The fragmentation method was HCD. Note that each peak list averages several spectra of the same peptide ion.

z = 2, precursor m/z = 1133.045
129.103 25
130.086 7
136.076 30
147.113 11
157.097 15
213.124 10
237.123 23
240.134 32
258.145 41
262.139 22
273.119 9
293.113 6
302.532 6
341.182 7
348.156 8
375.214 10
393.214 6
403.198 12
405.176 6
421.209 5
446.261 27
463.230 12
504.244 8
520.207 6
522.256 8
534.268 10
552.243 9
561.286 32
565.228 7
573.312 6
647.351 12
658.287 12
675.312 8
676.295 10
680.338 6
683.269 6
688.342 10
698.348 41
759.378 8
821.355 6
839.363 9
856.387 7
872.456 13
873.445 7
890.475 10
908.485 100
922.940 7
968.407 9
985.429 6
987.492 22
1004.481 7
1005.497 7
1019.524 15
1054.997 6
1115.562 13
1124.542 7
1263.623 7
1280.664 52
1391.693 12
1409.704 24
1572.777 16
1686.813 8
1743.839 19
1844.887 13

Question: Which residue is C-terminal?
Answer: It is lysine (K).

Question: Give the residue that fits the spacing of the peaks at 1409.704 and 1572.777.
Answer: The step is 163.073; tyrosine (Y) has residue mass 163.063 and matches it.

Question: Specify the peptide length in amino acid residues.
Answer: The peptide is 20 residues long.

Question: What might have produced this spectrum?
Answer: GVTYTGNYEFPQPLHDALDK (confidence 98%)

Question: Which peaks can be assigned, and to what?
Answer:
- 147.113: y1+ +K
- 262.139: y2+ +D
- 446.261: y4+ +AL
- 561.286: y5+ +D
- 698.348: y6+ +H
- 908.485: y8+ +PL
- 1280.664: y11+ +FPQ
- 1409.704: y12+ +E
- 1572.777: y13+ +Y
- 1686.813: y14+ +N
- 1743.839: y15+ +G
- 1844.887: y16+ +T
- 922.940: y16++
- 1004.481: y17++ +Y
- 1054.997: y18++ +T
- 157.097: b2+ +GV
- 258.145: b3+ +T
- 421.209: b4+ +Y
- 522.256: b5+ +T
- 856.387: b8+ +GNY
- 985.429: b9+ +E
- 130.086: y1-NH3+
- 680.338: y6-H2O+
- 890.475: y8-H2O+
- 1019.524: y9-NH3+
- 1263.623: y11-NH3+
- 1391.693: y12-H2O+
- 240.134: b3-H2O+
- 403.198: b4-H2O+
- 504.244: b5-H2O+
- 675.312: b7-H2O+
- 676.295: b7-NH3+
- 839.363: b8-NH3+
- 968.407: b9-NH3+
- 129.103: a2+
- 393.214: a4+
- 1124.542: precursor-NH3++
- 273.119: int TGN
- 293.113: int YE
- 463.230: int PLHD
- 534.268: int PLHDA
- 573.312: int PQPLH
- 647.351: int PLHDAL
- 688.342: int PQPLHD
- 136.076: immonium Y

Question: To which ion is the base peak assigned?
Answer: Identity of m/z 908.485: y8+ - the last 8 residues (PLHDALDK), charge 1+.